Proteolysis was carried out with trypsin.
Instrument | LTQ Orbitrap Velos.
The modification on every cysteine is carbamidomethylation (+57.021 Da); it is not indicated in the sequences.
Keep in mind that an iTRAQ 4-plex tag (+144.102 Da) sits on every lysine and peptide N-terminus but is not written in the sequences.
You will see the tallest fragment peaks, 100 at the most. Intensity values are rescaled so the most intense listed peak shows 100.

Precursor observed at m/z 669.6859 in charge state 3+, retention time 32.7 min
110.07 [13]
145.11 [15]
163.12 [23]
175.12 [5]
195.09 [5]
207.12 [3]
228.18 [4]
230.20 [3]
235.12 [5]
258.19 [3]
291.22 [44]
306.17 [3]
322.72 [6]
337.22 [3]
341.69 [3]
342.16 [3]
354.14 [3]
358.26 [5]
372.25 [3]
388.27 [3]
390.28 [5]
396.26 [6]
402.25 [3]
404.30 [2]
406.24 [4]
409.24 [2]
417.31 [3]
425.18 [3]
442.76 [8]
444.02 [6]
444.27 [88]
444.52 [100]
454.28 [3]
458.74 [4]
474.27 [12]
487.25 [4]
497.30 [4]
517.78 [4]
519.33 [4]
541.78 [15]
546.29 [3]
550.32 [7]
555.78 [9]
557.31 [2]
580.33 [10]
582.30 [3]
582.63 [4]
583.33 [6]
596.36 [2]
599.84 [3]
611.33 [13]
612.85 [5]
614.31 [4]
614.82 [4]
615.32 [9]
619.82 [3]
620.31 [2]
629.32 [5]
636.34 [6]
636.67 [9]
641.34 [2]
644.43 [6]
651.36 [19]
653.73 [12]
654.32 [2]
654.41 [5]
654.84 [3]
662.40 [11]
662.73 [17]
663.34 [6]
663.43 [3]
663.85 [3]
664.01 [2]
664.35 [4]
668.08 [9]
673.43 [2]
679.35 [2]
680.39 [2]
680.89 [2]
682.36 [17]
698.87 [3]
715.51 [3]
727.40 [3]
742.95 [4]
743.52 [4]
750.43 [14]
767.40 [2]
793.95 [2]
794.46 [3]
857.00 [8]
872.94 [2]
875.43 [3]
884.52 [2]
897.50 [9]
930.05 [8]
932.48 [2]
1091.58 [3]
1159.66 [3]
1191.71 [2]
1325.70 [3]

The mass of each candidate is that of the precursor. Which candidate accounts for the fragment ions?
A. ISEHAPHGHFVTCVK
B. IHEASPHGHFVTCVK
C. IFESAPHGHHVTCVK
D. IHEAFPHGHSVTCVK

A

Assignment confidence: very strong
Assigned peaks:
y1	291.22
y2	390.28
y3	550.32
y4	651.36
y5	750.43
y6	897.50
y7^2	517.78
y8	1091.58
y8^2	546.29
y9^2	614.82
y10	1325.70
y11^2	698.87
y12^2	767.40
y14^2	875.43
b1	258.19
b3	474.27
b4	611.33
b4^2	306.17
b5	682.36
b5^2	341.69
b7^2	458.74
b8^2	487.25
b9^2	555.78
b10^2	629.32
b5-H2O	664.35
b10-H2O^2	620.31
a1	230.20
a4	583.33
precursor-NH3^3	664.01
GHF internal	342.16
SEH internal	354.14
SEHA internal	425.18
imm(H)	110.07
intact tag	145.11